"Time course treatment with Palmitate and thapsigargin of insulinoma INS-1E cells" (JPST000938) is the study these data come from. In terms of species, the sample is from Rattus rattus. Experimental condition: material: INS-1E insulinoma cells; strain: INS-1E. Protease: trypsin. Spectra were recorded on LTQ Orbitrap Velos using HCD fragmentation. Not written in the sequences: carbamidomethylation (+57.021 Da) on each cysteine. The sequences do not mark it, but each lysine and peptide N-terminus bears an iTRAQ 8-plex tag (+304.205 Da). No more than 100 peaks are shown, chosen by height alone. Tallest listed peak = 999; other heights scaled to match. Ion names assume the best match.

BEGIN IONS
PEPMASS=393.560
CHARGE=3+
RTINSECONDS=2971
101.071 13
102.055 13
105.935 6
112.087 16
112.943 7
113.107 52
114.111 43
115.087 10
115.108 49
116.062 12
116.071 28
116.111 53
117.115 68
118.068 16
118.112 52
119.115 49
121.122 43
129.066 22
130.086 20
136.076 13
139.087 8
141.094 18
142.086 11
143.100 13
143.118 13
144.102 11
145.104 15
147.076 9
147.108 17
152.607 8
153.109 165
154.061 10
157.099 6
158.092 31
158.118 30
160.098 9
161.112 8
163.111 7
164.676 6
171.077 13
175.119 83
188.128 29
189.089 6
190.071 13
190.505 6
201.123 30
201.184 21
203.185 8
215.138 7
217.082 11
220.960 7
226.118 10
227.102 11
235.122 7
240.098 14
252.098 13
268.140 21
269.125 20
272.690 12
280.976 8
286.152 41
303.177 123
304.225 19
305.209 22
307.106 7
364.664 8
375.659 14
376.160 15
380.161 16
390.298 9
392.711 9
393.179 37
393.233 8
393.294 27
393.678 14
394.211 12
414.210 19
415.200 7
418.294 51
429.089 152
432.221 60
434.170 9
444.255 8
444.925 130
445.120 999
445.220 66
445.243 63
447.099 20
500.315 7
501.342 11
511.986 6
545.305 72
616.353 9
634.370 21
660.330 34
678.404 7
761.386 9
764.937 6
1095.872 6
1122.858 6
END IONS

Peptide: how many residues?
It has 7 residues.

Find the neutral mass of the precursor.
With 1.00728 as the proton mass, (m/z − 1.00728) × 3 = 1177.658 Da.

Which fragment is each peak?
y1 = 175.12, y2 = 303.18, y3 = 432.22, y4 = 545.31, y5 = 660.33, y6 = 761.39, b1 = 418.29, b3 = 634.37, y1-NH3 = 158.09, y2-NH3 = 286.15, y3-H2O = 414.21, a1 = 390.30, imm. Q = 101.07, imm. E = 102.06, imm. R-NH3 = 112.09, tag ion = 305.21, tag reporter = 113.11, tag reporter = 114.11, tag reporter = 115.11, tag reporter = 116.11, tag reporter = 117.12, tag reporter = 118.11, tag reporter = 119.12, tag reporter = 121.12

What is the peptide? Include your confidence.
LTDLEQR
ID confidence: secure, 99%
Alternative assignments: none in contention

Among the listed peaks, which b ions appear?
b1 and b3.

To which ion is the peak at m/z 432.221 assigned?
At m/z 432.221 the ion is y3, which denotes the last 3 residues (EQR), charge 1+.